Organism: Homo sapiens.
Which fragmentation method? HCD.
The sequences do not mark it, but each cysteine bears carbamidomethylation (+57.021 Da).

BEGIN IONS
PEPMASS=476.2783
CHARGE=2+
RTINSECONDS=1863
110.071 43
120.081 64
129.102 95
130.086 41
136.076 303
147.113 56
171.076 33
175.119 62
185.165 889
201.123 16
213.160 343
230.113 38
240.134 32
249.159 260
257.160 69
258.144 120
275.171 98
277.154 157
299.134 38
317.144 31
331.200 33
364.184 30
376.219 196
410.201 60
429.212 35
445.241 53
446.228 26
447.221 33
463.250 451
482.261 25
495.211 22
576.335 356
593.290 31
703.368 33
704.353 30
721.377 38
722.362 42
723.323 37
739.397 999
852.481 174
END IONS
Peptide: VLYISTQK
Certainty: high
Could also be: none found
Formula: C44H74N10O13; Calculated monoisotopic mass: 950.5437 Da; Explained intensity: 88%; Bond coverage: 7 of 7; Source protein: U6 snRNA-associated Sm-like protein LSm6 (LSM6, P62312); Position in protein: 70-77; Organism: Homo sapiens; Neutral mass: 950.542 Da
Fragment ions:
- y6+, 739.397
- a2+, 185.165
- y4+, 463.250
- b5+, 576.335
- b2+, 213.160
- imm(Y), 136.076
- internal LY-CO, 249.159
- b3+, 376.219
- y7+, 852.481
- internal LY, 277.154
- y2-NH3+, 258.144
- y2+, 275.171
- y1-H2O+, 129.102
- y2-H2O+, 257.160
- y1+, 147.113
- y4-H2O+, 445.241
- y1-NH3+, 130.086
- internal STQ-H2O, 299.134
- internal TQ, 230.113
- internal STQ, 317.144
- internal YIS, 364.184
- y4-NH3+, 446.228
- internal IS, 201.123